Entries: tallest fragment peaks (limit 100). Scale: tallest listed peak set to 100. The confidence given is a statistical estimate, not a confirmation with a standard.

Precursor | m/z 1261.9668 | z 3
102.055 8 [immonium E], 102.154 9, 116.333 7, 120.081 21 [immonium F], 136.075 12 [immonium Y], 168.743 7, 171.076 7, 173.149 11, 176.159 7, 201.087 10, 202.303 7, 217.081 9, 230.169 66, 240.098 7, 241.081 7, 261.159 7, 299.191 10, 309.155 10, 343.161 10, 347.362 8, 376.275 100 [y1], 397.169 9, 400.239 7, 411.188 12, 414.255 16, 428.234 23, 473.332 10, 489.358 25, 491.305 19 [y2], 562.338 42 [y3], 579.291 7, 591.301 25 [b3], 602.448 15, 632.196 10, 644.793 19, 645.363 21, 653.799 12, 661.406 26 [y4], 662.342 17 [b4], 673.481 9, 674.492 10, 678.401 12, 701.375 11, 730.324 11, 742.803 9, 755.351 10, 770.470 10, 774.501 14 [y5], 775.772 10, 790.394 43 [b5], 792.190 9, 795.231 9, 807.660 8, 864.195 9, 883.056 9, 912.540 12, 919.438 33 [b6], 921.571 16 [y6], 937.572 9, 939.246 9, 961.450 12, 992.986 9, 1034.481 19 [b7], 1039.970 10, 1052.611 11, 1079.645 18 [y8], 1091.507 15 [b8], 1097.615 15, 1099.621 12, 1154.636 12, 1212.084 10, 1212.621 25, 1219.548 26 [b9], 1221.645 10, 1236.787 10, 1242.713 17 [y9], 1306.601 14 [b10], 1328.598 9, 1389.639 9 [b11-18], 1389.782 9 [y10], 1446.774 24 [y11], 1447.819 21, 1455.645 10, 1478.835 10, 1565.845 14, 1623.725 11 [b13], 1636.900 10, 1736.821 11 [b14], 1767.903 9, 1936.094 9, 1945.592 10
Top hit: [TMT6plex]-MTEAQEDGQSTSELIGQFGVGFYSAFLVADK[TMT6plex]
How sure: 99%
Modifications: a TMT 6/10/11-plex tag on the N-terminus and a TMT 6/10/11-plex tag on K31 | Elemental formula: C163[13C]8H261N37[15N]2O55S | Precursor error: +0.8 ppm | Protein: Endoplasmin (Hsp90b1, Q66HD0) | Position in protein: 178-208 | Organism: Rattus norvegicus | Order taken from the database: M1-E3, T11-E13, I15-V20, S24-A25

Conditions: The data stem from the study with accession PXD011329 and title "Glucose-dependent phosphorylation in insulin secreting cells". Organism(s): Rattus norvegicus. The study asks how glucose stimulation changes protein phosphorylation and kinase activity over time in insulin-secreting rat beta-cells. INS-1E cells were exposed to high glucose (16.7 mM) or kept at low glucose (2.5 mM) for 5, 30 and 60 min. Samples were TMT10plex-multiplexed, so each run holds several conditions, and both phospho-enriched and non-enriched fractions were analysed. Sample conditions: strain: INS-1E; material: cell lysate; medium: Krebs-Ringer bicarbonate HEPES buffer; extract: TiO2 phosphopeptide-enriched; multiplexed conditions: high glucose 16.7 mM and low glucose 2.5 mM at 5, 30 and 60 min. For digestion, trypsin was used. Data acquired on LTQ Orbitrap Elite.